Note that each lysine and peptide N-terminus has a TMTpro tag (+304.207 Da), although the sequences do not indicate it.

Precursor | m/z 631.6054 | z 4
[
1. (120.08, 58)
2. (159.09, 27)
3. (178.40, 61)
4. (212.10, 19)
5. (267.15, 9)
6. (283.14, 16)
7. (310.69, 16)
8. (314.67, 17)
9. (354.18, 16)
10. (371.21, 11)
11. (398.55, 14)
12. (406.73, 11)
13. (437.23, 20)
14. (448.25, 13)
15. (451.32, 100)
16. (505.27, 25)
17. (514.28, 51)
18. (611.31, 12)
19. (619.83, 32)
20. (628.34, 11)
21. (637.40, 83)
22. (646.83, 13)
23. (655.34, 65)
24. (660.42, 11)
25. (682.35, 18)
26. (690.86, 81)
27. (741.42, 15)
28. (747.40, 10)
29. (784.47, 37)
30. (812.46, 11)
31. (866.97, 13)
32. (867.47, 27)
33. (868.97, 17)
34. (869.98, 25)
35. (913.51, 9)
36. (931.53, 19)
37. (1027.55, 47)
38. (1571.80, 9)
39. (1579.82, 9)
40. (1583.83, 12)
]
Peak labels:
451.32: y1
637.40: y2
784.47: y3
931.53: y4
628.34: b3
314.67: b3++
741.42: b4
371.21: b4++
812.46: b5
406.73: b5++
913.51: b6
1027.55: b7
514.28: b7++
619.83: b9++
655.34: b10++
690.86: b11++
747.40: b12++
310.69: y2-NH3++
448.25: b6-H2O++
505.27: b7-H2O++
611.31: b9-NH3++
646.83: b10-NH3++
682.35: b11-NH3++
212.10: internal NP
283.14: internal PNA
354.18: internal PNAA
120.08: immonium F
159.09: immonium W
Peptide: AHDIATNPNAAIVFFWK
Conf.: 99%
Modified residues: only the fixed ones; Elemental formula: C107[13C]14H181N25[15N]4O29; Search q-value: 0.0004

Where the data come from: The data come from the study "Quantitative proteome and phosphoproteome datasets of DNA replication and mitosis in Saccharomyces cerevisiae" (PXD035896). This sample is of Saccharomyces cerevisiae origin. Recorded for this sample: strain: W303; material: cells; genotype: wild type; medium: YEPD (yeast extract, peptone, glucose); method: TMT isobaric labelling. Digestion of the proteins employed trypsin. Fragmentation was carried out by HCD.